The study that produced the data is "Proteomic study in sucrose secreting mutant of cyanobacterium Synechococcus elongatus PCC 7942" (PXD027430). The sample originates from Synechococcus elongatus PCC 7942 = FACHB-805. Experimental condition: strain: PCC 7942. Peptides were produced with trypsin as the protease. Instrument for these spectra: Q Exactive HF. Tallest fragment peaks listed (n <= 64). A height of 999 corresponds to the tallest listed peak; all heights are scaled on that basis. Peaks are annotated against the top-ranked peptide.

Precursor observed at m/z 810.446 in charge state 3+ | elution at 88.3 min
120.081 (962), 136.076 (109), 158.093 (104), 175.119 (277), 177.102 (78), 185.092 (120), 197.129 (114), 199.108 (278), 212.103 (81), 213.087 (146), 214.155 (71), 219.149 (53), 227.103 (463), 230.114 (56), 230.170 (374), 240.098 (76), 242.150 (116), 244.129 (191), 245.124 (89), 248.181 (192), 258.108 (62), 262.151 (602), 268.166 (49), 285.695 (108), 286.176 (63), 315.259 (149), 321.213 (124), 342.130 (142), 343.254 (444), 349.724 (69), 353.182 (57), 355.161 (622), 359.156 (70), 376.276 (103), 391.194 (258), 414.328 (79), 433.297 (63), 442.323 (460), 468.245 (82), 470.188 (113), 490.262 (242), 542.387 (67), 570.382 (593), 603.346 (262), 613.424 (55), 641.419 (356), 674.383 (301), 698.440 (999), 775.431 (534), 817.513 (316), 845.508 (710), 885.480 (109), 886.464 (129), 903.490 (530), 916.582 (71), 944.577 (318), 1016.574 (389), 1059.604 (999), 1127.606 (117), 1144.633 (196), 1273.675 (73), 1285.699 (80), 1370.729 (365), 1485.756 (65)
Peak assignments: 175.12 = y1; 262.15 = y2; 391.19 = y3; 490.26 = y4; 603.35 = y5; 674.38 = y6; 775.43 = y7; 903.49 = y8; 1016.57 = y9; 1144.63 = y10; 1273.68 = y11; 1370.73 = y12; 1485.76 = y13; 343.25 = b1; 442.32 = b2; 570.38 = b3; 641.42 = b4; 698.44 = b5; 845.51 = b6; 944.58 = b7; 1059.60 = b8; 1285.70 = b10; 158.09 = y1-NH3; 245.12 = y2-NH3; 885.48 = y8-H2O; 886.46 = y8-NH3; 1127.61 = y10-NH3; 315.26 = a1; 414.33 = a2; 542.39 = a3; 613.42 = a4; 817.51 = a6; 916.58 = a7; 185.09 = DP-CO internal; 199.11 = PE-CO internal; 212.10 = QT-H2O internal; 213.09 = DP internal; 214.16 = QL-CO internal; 227.10 = PE internal; 230.11 = QT internal; 240.10 = EQ-H2O internal; 242.15 = QL internal; 258.11 = EQ internal; 268.17 = TAL-H2O internal; 286.18 = TAL internal; 342.13 = DPE internal; 355.16 = PEQ internal; 468.25 = PEQL internal; 470.19 = DPEQ internal; 120.08 = imm(F); 230.17 = tag ion
Peptide call: [TMT6plex]-LVQAGFVDPEQLQTALVESR, confident
Molecular formula: C105[13C]4H178N27[15N]O34; Theoretical neutral mass: 2428.3165 Da; Share of listed intensity explained: 91%; Backbone bonds with an ion: 19 of 19; Observed mass: 2428.316 Da; Order not fixed by the main ion series: none